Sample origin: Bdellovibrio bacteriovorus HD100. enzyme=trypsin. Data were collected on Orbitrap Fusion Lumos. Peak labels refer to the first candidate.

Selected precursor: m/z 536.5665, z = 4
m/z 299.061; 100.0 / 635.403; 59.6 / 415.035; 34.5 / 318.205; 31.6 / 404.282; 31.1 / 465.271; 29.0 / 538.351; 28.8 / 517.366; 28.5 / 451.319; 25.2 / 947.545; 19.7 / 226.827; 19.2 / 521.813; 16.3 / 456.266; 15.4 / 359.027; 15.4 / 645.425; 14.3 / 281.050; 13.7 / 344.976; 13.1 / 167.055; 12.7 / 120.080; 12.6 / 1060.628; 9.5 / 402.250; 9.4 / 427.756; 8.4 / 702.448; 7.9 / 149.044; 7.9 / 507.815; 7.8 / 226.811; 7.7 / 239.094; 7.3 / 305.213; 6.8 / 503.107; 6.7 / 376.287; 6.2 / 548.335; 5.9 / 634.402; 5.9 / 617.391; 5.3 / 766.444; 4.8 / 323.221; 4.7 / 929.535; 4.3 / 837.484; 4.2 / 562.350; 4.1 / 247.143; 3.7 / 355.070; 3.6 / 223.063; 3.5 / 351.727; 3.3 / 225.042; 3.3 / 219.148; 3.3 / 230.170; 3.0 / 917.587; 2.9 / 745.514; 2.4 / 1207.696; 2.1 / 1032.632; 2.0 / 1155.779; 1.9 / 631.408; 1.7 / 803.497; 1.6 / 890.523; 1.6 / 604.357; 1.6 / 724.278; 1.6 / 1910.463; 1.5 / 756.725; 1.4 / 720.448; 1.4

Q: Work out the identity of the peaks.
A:
y1	451.32
y2	538.35
y3	635.40
y3^2	318.21
y4	766.44
y5	837.48
b1	404.28
b2	517.37
b3	645.43
b4	702.45
b5	803.50
b6	890.52
b7	947.55
b8	1060.63
b9	1207.70
y3-H2O	617.39
b7-H2O	929.54
a1	376.29
a8	1032.63
FV-CO internal	219.15
FV internal	247.14
immonium F	120.08
tag ion	305.21

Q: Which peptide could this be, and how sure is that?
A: (tmtpro)-VIQGTSGLFVAMPSK(tmtpro)
Conf.: 99%
Lower-ranked matches: none